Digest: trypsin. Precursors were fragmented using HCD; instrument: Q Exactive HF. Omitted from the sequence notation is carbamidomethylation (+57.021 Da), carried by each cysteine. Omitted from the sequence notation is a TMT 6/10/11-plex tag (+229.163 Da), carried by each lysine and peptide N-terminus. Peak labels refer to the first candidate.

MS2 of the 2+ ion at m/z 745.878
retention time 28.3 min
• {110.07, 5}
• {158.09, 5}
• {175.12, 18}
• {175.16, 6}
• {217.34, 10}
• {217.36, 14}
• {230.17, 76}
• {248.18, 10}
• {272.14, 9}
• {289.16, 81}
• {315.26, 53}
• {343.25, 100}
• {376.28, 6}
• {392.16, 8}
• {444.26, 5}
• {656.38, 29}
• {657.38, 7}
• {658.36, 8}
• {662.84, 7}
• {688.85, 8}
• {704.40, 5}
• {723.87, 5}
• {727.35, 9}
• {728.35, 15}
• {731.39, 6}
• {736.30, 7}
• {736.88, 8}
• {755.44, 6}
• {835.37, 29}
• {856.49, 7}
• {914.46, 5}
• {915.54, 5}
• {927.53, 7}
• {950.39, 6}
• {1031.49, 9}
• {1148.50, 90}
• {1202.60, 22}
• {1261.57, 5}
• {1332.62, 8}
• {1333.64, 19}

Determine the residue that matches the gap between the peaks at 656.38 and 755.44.
The match is valine (V): gap 99.06, residue mass 99.07.

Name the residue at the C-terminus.
It is arginine (R).

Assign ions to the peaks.
175.12 → y(1) +R
289.16 → y(2) +N
736.30 → y(6)
835.37 → y(7) +V
950.39 → y(8) +D
1148.50 → y(10) +PT
343.25 → b(1) +L
656.38 → b(4) +PTD
755.44 → b(5) +V
856.49 → b(6) +T
927.53 → b(7) +A
1202.60 → b(9) +CD
158.09 → y(1)-17
272.14 → y(2)-17
315.26 → a(1)
736.88 → precursor-18^2
230.17 → tag ion

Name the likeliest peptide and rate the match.
LPTDVTACDNR
Confidence: very high

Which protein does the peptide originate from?
NudC domain-containing protein 1 (Nudcd1, A0A9K3Y8F7), residues 103 to 113.